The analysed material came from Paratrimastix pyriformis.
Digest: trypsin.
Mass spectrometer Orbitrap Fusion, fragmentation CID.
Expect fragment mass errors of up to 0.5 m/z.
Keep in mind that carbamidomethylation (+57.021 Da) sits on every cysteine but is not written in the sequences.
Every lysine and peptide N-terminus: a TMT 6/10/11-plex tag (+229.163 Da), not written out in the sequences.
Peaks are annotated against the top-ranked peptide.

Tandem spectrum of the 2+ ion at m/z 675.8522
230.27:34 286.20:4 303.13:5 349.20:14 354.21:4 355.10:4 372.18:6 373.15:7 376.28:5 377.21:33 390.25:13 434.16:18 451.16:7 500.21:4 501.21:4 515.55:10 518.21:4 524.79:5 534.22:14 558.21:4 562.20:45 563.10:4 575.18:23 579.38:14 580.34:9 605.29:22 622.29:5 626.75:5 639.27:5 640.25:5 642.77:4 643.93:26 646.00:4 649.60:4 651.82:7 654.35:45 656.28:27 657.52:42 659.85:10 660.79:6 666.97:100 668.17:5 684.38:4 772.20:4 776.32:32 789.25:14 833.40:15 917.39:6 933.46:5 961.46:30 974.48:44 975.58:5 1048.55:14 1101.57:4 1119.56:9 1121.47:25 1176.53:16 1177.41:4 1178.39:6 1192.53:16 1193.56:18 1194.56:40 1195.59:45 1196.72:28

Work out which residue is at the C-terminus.
Arginine (R)

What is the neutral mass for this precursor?
Mass (neutral) 1349.690 Da, computed as (m/z − 1.00728) × 2.

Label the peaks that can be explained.
303.13 y3+; 390.25 y4+; 518.21 y5+; 575.18 y6+; 789.25 y8+; 917.39 y9+; 974.48 y10+; 377.21 b1+; 434.16 b2+; 562.20 b3+; 776.32 b5+; 833.40 b6+; 961.46 b7+; 1048.55 b8+; 1119.56 b9+; 1176.53 b10+; 372.18 y4-H2O+; 373.15 y4-NH3+; 500.21 y5-H2O+; 501.21 y5-NH3+; 558.21 y6-NH3+; 656.28 y7-H2O+; 772.20 y8-NH3+; 1101.57 b9-H2O+; 349.20 a1+; 534.22 a3+; 933.46 a7+; 666.97 parent-H2O++; 563.10 b3+ M+1; 975.58 y10+ M+1; 1177.41 b10+ M+1

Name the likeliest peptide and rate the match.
{"FGQDVGQSAGR": "99%"}

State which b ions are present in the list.
b1, b2, b3, b5, b6, b7, b8, b9 and b10.

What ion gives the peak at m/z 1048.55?
At m/z 1048.55 the ion is b8+, which denotes the first 8 residues (FGQDVGQS), charge 1+.

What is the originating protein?
Neopullulanase 2 (PAPYR_9306, A0ABQ8UE99), residues 173 to 183.

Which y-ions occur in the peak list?
y3, y4, y5, y6, y8, y9 and y10.